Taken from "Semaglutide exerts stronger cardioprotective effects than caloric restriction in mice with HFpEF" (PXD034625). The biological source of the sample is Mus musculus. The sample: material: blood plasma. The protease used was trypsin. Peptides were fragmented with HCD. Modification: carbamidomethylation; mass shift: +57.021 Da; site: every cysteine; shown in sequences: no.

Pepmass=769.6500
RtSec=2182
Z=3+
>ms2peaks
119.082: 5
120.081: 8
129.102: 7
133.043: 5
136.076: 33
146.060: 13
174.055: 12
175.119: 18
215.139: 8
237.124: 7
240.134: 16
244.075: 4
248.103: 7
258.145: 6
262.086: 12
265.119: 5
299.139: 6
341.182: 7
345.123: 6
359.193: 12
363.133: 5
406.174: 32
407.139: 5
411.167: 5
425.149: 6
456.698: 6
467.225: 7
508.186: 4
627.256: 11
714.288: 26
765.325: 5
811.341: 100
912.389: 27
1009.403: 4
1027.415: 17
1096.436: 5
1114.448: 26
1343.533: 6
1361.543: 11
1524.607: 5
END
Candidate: GSITCTYYGW[Trp->Kynurenin]SDTPSCYER [90%]
Modifications: oxidation to kynurenine on W10
Theoretical neutral mass: 2305.9256 Da
Precursor error: +1.1 ppm
Explained intensity: 90%
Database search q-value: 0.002
Organism: Mus musculus
Observed mass: 2305.928 Da
Order not shown by the fragments: G1-I3, C5-Y7, G9-W10, Y17-E18
Fragment ions: imm. C(cam) 133.043, imm. Y 136.076, y1+ 175.119, int(IT) 215.139, int(TY-CO) 237.124, b3-H2O+ 240.134, int(TC-H2O) 244.075, int(GW[Trp->Kynurenin]) 248.103, b3+ 258.145, int(TC) 262.086, int(TY) 265.119, b4-H2O+ 341.182, int(PSC) 345.123, b4+ 359.193, int(TCT) 363.133, y6++ 406.174, int(CTY-H2O) 407.139, int(YGW[Trp->Kynurenin]) 411.167, int(CTY) 425.149, y7++ 456.698, y3+ 467.225, int(PSCY) 508.186, y4+ 627.256, y5+ 714.288, b7-H2O+ 765.325, y6+ 811.341, y7+ 912.389, y8-H2O+ 1009.403, y8+ 1027.415, y9-H2O+ 1096.436, y9+ 1114.448, y11-H2O+ 1343.533, y11+ 1361.543, y12+ 1524.607